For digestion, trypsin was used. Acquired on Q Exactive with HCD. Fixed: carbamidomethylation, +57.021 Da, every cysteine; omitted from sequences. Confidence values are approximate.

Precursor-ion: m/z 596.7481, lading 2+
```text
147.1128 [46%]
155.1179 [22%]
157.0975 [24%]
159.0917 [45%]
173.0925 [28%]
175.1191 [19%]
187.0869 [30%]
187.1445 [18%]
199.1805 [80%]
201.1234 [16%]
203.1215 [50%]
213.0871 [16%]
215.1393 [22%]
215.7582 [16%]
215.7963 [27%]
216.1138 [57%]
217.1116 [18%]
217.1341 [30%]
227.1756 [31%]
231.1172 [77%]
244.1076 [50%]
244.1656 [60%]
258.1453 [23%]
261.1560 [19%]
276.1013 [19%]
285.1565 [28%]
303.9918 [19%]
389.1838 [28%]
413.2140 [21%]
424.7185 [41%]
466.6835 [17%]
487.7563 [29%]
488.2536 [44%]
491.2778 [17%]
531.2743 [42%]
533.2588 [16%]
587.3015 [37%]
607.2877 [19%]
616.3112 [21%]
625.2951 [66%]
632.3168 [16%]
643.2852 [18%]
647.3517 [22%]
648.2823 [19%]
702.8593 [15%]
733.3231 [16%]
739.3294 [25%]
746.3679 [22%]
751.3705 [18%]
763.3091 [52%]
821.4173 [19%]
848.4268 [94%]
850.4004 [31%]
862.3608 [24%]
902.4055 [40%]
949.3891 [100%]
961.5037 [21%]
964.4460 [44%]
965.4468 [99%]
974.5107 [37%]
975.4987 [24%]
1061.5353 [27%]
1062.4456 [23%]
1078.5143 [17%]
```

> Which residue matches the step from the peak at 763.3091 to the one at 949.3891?
The separation is 186.0800, consistent with tryptophan (W) at residue mass 186.0793.

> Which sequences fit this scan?
GWWDDEQEK [0.99]

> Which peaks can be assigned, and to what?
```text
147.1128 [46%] y1
155.1179 [22%] ?
157.0975 [24%] ?
159.0917 [45%] Imm-W
173.0925 [28%] ?
175.1191 [19%] ?
187.0869 [30%] ?
187.1445 [18%] ?
199.1805 [80%] ?
201.1234 [16%] ?
203.1215 [50%] ?
213.0871 [16%] ?
215.1393 [22%] ?
215.7582 [16%] ?
215.7963 [27%] ?
216.1138 [57%] a2
217.1116 [18%] ?
217.1341 [30%] ?
227.1756 [31%] ?
231.1172 [77%] ?
244.1076 [50%] b2
244.1656 [60%] ?
258.1453 [23%] y2-H2O
261.1560 [19%] ?
276.1013 [19%] ?
285.1565 [28%] ?
303.9918 [19%] ?
389.1838 [28%] ?
413.2140 [21%] ?
424.7185 [41%] ?
466.6835 [17%] y7-NH3++
487.7563 [29%] ?
488.2536 [44%] ?
491.2778 [17%] ?
531.2743 [42%] ?
533.2588 [16%] y4
587.3015 [37%] ?
607.2877 [19%] ?
616.3112 [21%] ?
625.2951 [66%] ?
632.3168 [16%] ?
643.2852 [18%] ?
647.3517 [22%] ?
648.2823 [19%] y5
702.8593 [15%] ?
733.3231 [16%] ?
739.3294 [25%] ?
746.3679 [22%] ?
751.3705 [18%] ?
763.3091 [52%] y6
821.4173 [19%] ?
848.4268 [94%] ?
850.4004 [31%] ?
862.3608 [24%] ?
902.4055 [40%] ?
949.3891 [100%] y7
961.5037 [21%] ?
964.4460 [44%] ?
965.4468 [99%] ?
974.5107 [37%] ?
975.4987 [24%] ?
1061.5353 [27%] ?
1062.4456 [23%] ?
1078.5143 [17%] ?
```
Further peaks fit a co-eluting peptide: M(+15.99)QLVQLCYNPDHEK/3 at m/z 597.61, with 276.10 = b2 | 389.18 = b3 | 413.21 = y3 | 488.25 = b4 | 616.31 = b5 | 625.30 = y5 | 902.41 = y7